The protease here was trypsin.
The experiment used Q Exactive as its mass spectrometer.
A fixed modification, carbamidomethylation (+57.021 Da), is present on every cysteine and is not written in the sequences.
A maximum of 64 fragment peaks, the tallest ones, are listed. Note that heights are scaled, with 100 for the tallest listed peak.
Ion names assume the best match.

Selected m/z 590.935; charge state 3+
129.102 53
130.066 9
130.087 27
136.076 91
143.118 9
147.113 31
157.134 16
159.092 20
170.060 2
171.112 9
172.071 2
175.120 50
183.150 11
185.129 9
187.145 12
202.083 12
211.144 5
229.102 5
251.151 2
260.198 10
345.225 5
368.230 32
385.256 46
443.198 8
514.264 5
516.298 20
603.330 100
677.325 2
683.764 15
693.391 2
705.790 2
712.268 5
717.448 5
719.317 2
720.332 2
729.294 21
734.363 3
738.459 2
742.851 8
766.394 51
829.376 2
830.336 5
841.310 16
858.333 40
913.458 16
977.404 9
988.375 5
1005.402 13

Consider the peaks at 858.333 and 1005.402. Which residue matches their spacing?
Gap of 147.069 observed, consistent with residue mass 147.068 for phenylalanine (F).

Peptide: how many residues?
Peptide length = 15 residues.

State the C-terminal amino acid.
Arginine (R).

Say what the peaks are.
175.120 → y1
385.256 → y3
516.298 → y4
603.330 → y5
766.394 → y6
913.458 → y7
742.851 → y12(2+)
172.071 → b2
729.294 → b7
858.333 → b8
1005.402 → b9
368.230 → y3-NH3
712.268 → b7-NH3
841.310 → b8-NH3
988.375 → b9-NH3
830.336 → a8
977.404 → a9
183.150 → PL-CO internal
211.144 → PL internal
229.102 → MP internal
443.198 → DGRN internal
136.076 → immonium Y

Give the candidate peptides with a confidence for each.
{"NGDGRNDEFYSMPLR": "high"}

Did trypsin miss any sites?
The missed-cleavage count is 1, with no cut after R5.